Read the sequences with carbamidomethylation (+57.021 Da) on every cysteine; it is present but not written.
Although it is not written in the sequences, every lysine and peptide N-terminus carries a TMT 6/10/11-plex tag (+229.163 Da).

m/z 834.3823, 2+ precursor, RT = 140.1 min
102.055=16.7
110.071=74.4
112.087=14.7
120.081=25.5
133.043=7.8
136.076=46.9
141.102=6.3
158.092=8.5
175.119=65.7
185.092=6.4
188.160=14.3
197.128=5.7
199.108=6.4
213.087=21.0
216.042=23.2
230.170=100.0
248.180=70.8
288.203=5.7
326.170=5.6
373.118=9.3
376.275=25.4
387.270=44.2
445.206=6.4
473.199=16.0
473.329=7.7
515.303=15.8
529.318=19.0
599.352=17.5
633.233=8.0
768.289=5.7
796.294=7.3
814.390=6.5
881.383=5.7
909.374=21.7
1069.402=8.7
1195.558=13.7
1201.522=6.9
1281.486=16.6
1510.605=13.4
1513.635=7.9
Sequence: Y[+79.9663]CYICPDIVR (near certain)
Mods: phosphorylation on Y1
Precursor error: +2.9 ppm
Share of listed intensity explained: 56%
Bond coverage: 7 of 9
Precursor neutral mass: 1666.750 Da
Residues whose order the peaks leave open: P6-D7, I8-V9
Annotation:
mz,ion
112.087,Imm-R-17
133.043,Imm-C(cam)
136.076,Imm-Y
158.092,y1-17
175.119,y1
216.042,Imm-Y(ph)
230.170,intact tag
326.170,internal PDI
373.118,internal CPD
387.270,y3
445.206,a1
473.199,b1
599.352,y5
633.233,b2
768.289,a3
796.294,b3
881.383,a4
909.374,b4
1069.402,b5
1195.558,y9
1281.486,b7

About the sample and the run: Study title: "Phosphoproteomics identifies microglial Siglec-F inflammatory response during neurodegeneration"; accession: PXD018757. The sample comes from Mus musculus. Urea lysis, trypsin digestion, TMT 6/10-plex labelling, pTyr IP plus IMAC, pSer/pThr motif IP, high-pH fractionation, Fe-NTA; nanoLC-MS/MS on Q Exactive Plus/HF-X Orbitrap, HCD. Recorded for this sample: method: TMT labelled, phosphopeptide enrichment, LC-MS/MS; extract: phosphotyrosine enrichment. Proteolytic enzyme: trypsin. Fragmentation was done with HCD.